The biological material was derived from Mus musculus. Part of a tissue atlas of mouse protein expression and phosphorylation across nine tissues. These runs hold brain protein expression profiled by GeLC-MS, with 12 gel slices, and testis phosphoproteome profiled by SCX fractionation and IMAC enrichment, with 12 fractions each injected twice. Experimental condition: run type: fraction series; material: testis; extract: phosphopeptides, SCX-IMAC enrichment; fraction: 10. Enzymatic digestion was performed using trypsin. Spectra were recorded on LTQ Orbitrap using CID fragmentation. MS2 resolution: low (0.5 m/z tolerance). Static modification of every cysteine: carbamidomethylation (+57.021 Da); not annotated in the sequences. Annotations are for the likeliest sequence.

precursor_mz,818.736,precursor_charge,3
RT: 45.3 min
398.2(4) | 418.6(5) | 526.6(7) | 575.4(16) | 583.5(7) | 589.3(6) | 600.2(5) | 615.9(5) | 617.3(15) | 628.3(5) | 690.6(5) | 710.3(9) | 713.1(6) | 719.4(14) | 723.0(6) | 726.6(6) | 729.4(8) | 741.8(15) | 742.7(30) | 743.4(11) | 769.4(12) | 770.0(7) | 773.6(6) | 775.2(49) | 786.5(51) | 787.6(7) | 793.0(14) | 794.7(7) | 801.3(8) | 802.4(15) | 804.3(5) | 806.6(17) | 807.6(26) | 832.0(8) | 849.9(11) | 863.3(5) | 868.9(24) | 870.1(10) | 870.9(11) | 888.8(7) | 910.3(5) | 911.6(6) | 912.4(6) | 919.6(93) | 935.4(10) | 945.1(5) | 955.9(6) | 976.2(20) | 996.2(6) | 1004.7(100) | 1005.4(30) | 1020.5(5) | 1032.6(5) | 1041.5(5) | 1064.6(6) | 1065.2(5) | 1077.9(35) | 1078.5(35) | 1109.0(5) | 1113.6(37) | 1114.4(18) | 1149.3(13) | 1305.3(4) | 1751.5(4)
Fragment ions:
575.4: y9 2+
589.3: a6
617.3: b6
628.3: y5
710.3: y20-H3PO4 3+
719.4: y19 3+
742.7: y20 3+
769.4: y14-H3PO4 2+
775.2: y13 2+
786.5: precursor-H3PO4 3+
801.3: b8-H2O
868.9: y15 2+
870.9: y16-H3PO4 2+
919.6: y16 2+
935.4: a10
976.2: y17 2+
1004.7: y18 2+
1064.6: y20-H3PO4 2+
1077.9: y19 2+
1113.6: y20 2+
1149.3: y9
ID: DLAFGITTSGVQDPEKS(ph)PDRLK (prob. 0.99)
Modified residues: phosphorylation on S17; Taxon: Mus musculus; Order not fixed by the main ion series: D1-L2, T8-S9, G10-D13, P14-S17, P18-K22